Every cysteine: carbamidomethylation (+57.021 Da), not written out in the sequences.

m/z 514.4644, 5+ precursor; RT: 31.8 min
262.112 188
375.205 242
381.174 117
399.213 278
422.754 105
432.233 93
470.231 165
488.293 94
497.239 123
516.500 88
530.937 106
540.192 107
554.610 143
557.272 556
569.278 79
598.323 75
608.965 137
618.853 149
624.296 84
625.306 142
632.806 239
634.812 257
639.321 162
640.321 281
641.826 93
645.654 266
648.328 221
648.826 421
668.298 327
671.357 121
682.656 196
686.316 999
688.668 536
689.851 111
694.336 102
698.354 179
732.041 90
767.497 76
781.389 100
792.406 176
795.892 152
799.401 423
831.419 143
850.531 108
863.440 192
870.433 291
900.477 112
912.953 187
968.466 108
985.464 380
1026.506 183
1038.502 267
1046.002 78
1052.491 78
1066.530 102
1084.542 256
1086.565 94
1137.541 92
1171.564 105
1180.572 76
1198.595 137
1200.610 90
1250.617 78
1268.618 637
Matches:
1. NFLIQQYAGHKPSVDAIESAHDK (confidence 99%)
Mods: none | Error: +3.4 ppm | Matched intensity: 52% | Observed mass: 2567.286 Da | Residues the ladder does not order: N1-L3, G9-K11, A20-K23
Ions assigned:
262.112 188 n/a
375.205 242 b3
381.174 117 n/a
399.213 278 n/a
422.754 105 n/a
432.233 93 n/a
470.231 165 y4
488.293 94 b4
497.239 123 n/a
516.500 88 n/a
530.937 106 y15 3+
540.192 107 n/a
554.610 143 y16 3+
557.272 556 y5
569.278 79 n/a
598.323 75 n/a
608.965 137 y17 3+
618.853 149 n/a
624.296 84 n/a
625.306 142 n/a
632.806 239 n/a
634.812 257 y12 2+
639.321 162 n/a
640.321 281 n/a
641.826 93 n/a
645.654 266 n/a
648.328 221 n/a
648.826 421 n/a
668.298 327 y6-H2O
671.357 121 b18 3+
682.656 196 n/a
686.316 999 y6
688.668 536 n/a
689.851 111 y13-H2O 2+
694.336 102 y19 3+
698.354 179 n/a
732.041 90 y20 3+
767.497 76 n/a
781.389 100 y7-H2O
792.406 176 n/a
795.892 152 y15 2+
799.401 423 y7
831.419 143 y16 2+
850.531 108 n/a
863.440 192 n/a
870.433 291 y8
900.477 112 n/a
912.953 187 y17 2+
968.466 108 y18-NH3 2+
985.464 380 y9
1026.506 183 n/a
1038.502 267 n/a
1046.002 78 n/a
1052.491 78 n/a
1066.530 102 y10-H2O
1084.542 256 y10
1086.565 94 n/a
1137.541 92 n/a
1171.564 105 y11
1180.572 76 n/a
1198.595 137 n/a
1200.610 90 n/a
1250.617 78 y12-H2O
1268.618 637 y12

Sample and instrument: Sample species: Arabidopsis thaliana. The proteins had been digested by trypsin. Which instrument? Q Exactive.